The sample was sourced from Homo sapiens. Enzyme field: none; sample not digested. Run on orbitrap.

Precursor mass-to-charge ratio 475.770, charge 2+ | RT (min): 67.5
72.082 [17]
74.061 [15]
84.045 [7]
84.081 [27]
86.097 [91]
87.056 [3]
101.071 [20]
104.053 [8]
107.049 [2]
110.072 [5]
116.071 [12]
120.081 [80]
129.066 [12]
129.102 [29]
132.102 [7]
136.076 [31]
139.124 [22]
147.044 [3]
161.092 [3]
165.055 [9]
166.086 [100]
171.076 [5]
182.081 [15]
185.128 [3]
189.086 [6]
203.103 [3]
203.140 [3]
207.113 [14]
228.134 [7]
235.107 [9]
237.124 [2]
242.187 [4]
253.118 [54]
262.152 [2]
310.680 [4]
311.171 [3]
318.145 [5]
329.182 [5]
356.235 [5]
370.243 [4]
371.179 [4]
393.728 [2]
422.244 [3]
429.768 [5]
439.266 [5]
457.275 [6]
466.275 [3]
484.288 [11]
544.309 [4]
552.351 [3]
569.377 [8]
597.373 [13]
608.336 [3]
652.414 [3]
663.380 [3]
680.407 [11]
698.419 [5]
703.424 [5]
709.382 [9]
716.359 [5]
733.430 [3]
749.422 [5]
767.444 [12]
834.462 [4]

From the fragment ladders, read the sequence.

The neutral mass is 949.525 Da for the 2+ precursor at m/z 475.770.

y ladder, starting at 19.018 for water plus a proton, read from the C-terminus:
y1 166.086: +147.068 = F
y2 253.118: +87.032 = S
y(n) 709.382: +456.264 = residues not identified by this step
From: last y ion; to: whole peptide (MH+); difference: 241.15 = possibly L/I + Q (order not shown)

b series | from N-terminus | start H+ (1.007):
b(n) 129.066: +128.059 = possibly Q, or A + G (order not shown)
b(n) 370.243: +241.177 = possibly K + L/I (order not shown)
b(n) 484.288: +114.045 = N
b(n) 597.373: +113.085 = L/I
b(n) 698.419: +101.046 = T
From the last b ion to the whole peptide (MH+, less water): 234.10 = possibly A + Y, or F + S, or H + P (order not shown)

Between the cleavages of b 129.066 and y 709.382, by the precursor mass: 113.09 = L/I
Between the cleavages of b 370.243 and y 709.382, by the precursor mass: 128.08 = K

Result: [gap 128.059]LKNLTSF, incomplete where a mass is shown. L is written for L/I.

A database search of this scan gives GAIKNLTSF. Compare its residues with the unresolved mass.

128.059: GA, 128.059 by calculation
Calculated mass 949.523 Da; observed 949.525 Da.

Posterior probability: 0.99
Interpreted peaks: 166.086 y1+, 86.097 immonium L/I, 120.081 immonium F, 253.118 y2+, 84.081 immonium K-NH3, 101.071 a2+, 74.061 immonium T, 597.373 b6+, 129.066 b2+, 767.444 b8-H2O+, 484.288 b5+, 680.407 b7-H2O+, 709.382 y6+, 235.107 y2-H2O+, 569.377 a6+, 228.134 internal-NL, 457.275 internal-KNLT, 189.086 internal-TS, 698.419 b7+, 329.182 internal-NLT, 171.076 internal-TS-H2O, 242.187 internal-IK, 370.243 b4+, 466.275 b5-H2O+, 161.092 internal-TS-CO, 311.171 internal-NLT-H2O, 185.128 internal-AI, 87.056 immonium N